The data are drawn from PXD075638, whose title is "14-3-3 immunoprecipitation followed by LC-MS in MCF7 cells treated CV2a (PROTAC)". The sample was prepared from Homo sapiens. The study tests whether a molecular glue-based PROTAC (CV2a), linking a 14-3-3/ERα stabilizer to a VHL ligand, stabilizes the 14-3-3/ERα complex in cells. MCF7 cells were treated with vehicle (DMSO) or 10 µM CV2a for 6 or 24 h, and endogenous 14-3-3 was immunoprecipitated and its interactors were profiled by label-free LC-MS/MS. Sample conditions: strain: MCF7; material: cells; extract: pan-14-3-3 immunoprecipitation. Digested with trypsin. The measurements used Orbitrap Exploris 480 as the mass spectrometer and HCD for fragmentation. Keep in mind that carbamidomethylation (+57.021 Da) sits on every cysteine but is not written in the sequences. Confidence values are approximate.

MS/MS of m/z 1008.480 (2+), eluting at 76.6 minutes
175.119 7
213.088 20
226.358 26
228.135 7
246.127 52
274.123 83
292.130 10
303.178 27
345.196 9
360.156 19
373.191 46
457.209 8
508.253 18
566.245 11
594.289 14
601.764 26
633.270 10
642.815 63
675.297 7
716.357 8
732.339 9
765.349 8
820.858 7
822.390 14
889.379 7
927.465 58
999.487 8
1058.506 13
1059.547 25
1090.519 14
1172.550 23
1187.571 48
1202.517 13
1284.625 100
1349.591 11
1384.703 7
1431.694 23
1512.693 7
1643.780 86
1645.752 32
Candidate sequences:
#1 CLVPDFPPPVEAADFGER (0.99)
Modified residues: only the fixed ones | Protein match: Protein phosphatase 1 regulatory subunit 3D (PPP1R3D, O95685) | Precursor neutral mass: 2014.945 Da | Cleavage: one end was not made by the enzyme | Residues whose order the peaks leave open: C1-L2, P4-D5, P9-E11, A12-D14, F15-E17
What each peak is:
175.119 7 y1
213.088 20 internal PD
226.358 26 ?
228.135 7 ?
246.127 52 a2
274.123 83 b2
292.130 10 ?
303.178 27 ?
345.196 9 a3
360.156 19 internal PDF
373.191 46 b3
457.209 8 internal PDFP
508.253 18 y4
566.245 11 ?
594.289 14 y11 2+
601.764 26 ?
633.270 10 ?
642.815 63 y12 2+
675.297 7 ?
716.357 8 y13 2+
732.339 9 b6
765.349 8 y7
820.858 7 ?
822.390 14 y15 2+
889.379 7 ?
927.465 58 ?
999.487 8 ?
1058.506 13 ?
1059.547 25 ?
1090.519 14 y10
1172.550 23 ?
1187.571 48 y11
1202.517 13 ?
1284.625 100 y12
1349.591 11 ?
1384.703 7 ?
1431.694 23 y13
1512.693 7 ?
1643.780 86 y15
1645.752 32 ?